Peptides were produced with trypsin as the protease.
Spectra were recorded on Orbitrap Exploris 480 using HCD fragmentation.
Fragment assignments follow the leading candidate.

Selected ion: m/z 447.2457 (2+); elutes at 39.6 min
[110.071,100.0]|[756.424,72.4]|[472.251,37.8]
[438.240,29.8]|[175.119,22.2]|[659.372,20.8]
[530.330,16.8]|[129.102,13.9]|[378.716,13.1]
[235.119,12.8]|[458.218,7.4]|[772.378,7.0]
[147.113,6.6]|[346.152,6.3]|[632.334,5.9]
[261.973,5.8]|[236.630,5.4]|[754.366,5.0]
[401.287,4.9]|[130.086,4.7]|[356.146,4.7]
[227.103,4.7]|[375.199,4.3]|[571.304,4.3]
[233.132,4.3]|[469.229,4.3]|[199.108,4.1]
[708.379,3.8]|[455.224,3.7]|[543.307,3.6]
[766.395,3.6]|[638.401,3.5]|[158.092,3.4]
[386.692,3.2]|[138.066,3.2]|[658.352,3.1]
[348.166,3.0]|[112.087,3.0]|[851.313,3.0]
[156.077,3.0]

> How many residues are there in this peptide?
It contains 7 residues.

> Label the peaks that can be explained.
175.12  y1
401.29  y3
530.33  y4
659.37  y5
756.42  y6
378.72  y6++
235.12  b2
158.09  y1-NH3
346.15  b3-H2O
438.24  p-H2O++
199.11  int PE-CO
227.10  int PE
356.15  int PEE
469.23  int PEEL
110.07  immonium H
112.09  immonium R-NH3

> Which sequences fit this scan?
  HPEELLR, probability 99%
Another precursor seems to contribute: RPGM[+15.9949]INSVPAER [z=3] - y3 375.20, b4 458.22, y4 472.25, b5 571.30, y6 658.35, b7 772.38